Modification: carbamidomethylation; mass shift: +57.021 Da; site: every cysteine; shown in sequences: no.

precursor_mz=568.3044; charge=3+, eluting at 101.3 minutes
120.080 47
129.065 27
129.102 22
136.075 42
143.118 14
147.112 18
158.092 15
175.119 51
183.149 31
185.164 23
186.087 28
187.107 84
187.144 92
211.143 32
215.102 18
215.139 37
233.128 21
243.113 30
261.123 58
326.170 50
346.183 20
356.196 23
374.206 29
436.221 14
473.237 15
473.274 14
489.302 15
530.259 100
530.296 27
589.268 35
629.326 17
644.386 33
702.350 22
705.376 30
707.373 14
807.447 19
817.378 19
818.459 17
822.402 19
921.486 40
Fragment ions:
  147.112 y1
  489.302 y4
  705.376 y6
  818.459 y7
  211.143 b2
  326.170 b3
  473.237 b4
  530.259 b5
  629.326 b6
  129.102 y1-H2O
  183.149 a2
  120.080 imm(F)
Match: [Delta:H(2)C(2)]-LADFGVAGQLTDTQIK
Estimated confidence: highly likely
Mods: an acetaldehyde adduct on the N-terminus | Precursor error: -1.4 ppm | Intensity explained: 31% | Backbone bonds with an ion: 9 of 15 | Residues whose order the peaks leave open: L1-A2, A7-Q9, T11-D12, T13-I15

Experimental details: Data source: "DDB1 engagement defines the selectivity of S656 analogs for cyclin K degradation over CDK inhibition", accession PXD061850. The biological material was derived from Homo sapiens. Recorded for this sample: strain: OCI-AML5; material: cells. Digest: trypsin. Spectra were recorded on Q Exactive HF using HCD fragmentation.